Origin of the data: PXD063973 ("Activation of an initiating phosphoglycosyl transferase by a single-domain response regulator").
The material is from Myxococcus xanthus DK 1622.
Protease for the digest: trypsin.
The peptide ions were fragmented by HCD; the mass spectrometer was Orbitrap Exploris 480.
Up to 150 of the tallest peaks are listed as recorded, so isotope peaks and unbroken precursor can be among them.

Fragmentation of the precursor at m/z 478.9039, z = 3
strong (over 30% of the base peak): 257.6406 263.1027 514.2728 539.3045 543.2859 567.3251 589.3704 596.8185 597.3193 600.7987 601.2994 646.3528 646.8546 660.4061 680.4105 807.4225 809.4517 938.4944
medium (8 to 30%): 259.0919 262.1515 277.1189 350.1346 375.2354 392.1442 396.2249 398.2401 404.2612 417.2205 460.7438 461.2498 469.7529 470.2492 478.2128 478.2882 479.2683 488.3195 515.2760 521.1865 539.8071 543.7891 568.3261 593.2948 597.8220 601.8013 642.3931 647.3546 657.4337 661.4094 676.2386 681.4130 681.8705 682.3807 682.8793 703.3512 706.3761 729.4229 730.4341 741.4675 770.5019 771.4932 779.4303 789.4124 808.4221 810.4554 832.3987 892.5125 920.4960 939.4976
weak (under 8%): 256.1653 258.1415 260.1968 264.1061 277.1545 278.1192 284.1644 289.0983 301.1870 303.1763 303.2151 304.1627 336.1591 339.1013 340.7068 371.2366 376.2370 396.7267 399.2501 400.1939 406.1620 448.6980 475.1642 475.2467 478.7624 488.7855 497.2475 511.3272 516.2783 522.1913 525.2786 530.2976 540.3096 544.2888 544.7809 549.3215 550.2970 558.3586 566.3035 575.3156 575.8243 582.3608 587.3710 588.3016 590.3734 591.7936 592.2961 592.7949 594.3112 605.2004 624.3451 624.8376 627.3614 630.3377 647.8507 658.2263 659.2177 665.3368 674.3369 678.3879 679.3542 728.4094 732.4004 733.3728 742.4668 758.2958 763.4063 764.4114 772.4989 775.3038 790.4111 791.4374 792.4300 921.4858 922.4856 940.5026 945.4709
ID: SFDFEELYTKR
Probability: 90%
Runners-up: none found
PTMs: none
Elemental formula: C66H95N15O21
Monoisotopic mass: 1433.6827 Da
Explained intensity: 33%
Bonds covered: 9 of 10
From protein: Inner membrane protein YqiK (MXAN_3571, Q1D6G2)
Taxon: Myxococcus xanthus
Measured neutral mass: 1433.690 Da
Explained peaks: 303.22 (y2), 404.26 (y3), 567.33 (y4), 284.16 (y4 2+), 680.41 (y5), 340.71 (y5 2+), 809.45 (y6), 938.49 (y7), 469.75 (y7 2+), 543.29 (y8 2+), 600.80 (y9 2+), 674.34 (y10 2+), 350.13 (b3), 550.30 (y4-NH3), 791.44 (y6-H2O), 792.43 (y6-NH3), 396.22 (y6-H2O 2+), 460.74 (y7-H2O 2+), 591.79 (y9-H2O 2+), 392.14 (DFE internal), 406.16 (FEE internal), 521.19 (DFEE internal), 396.73 (y6-H2O 2+ isotope), 461.25 (y7-H2O 2+ isotope), 522.19 (DFEE internal isotope), 543.79 (y8 2+ isotope), 544.29 (y8 2+ 2nd isotope), 568.33 (y4 isotope), 592.30 (y9-H2O 2+ isotope), 592.79 (y9-H2O 2+ 2nd isotope), 601.30 (y9 2+ isotope), 601.80 (y9 2+ 2nd isotope), 681.41 (y5 isotope), 810.46 (y6 isotope), 939.50 (y7 isotope), 940.50 (y7 2nd isotope)